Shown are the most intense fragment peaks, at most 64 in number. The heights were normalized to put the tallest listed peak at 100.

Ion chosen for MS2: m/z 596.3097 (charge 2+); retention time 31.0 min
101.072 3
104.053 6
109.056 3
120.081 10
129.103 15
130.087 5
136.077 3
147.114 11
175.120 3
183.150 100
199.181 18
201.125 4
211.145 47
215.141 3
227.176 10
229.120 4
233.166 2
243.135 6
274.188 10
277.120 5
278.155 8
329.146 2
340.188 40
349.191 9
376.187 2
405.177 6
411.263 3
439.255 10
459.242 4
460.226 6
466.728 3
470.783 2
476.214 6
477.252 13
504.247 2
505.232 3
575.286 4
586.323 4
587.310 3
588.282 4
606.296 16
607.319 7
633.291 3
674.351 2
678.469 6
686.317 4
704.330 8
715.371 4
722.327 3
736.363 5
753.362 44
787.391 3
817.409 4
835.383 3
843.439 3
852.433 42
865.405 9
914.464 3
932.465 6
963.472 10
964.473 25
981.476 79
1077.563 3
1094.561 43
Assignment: PLEVFEQAMK [99%]
Mods: none | Elemental formula: C54H86N12O16S | Theoretical neutral mass: 1190.6005 Da | Bonds covered: 9 of 9 | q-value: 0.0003
Interpreted peaks:
101.072,Q immonium
104.053,M immonium
120.081,F immonium
129.103,y1-18
130.087,y1-17
147.114,y1
183.150,a2
201.125,internal EV-28
211.145,b2
215.141,internal LE-28
229.120,internal EV
243.135,internal LE
277.120,internal FE
278.155,y2
329.146,internal EQA
340.188,b3
349.191,y3
376.187,internal EVF
405.177,internal FEQ
411.263,a4
439.255,b4
459.242,y4-18
460.226,y4-17
476.214,internal FEQA
477.252,y4
504.247,internal VFEQ
505.232,internal EVFE
586.323,b5
587.310,precursor-18(2+)
588.282,y5-18
606.296,y5
715.371,b6
753.362,y6
852.433,y7
914.464,b8
963.472,y8-18
981.476,y8
1094.561,y9

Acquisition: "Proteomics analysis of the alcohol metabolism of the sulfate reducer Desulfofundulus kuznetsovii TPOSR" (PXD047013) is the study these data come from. Source organism: Desulfofundulus sp. TPOSR. The sample: strain: TPOSR (DSM 110707); genome: GCF_011393055.1; material: cells; treatment: lactate (20 mM) as electron donor; time: mid-exponential phase. The sample was digested using trypsin. MS/MS on Orbitrap Exploris 480, fragmentation by HCD.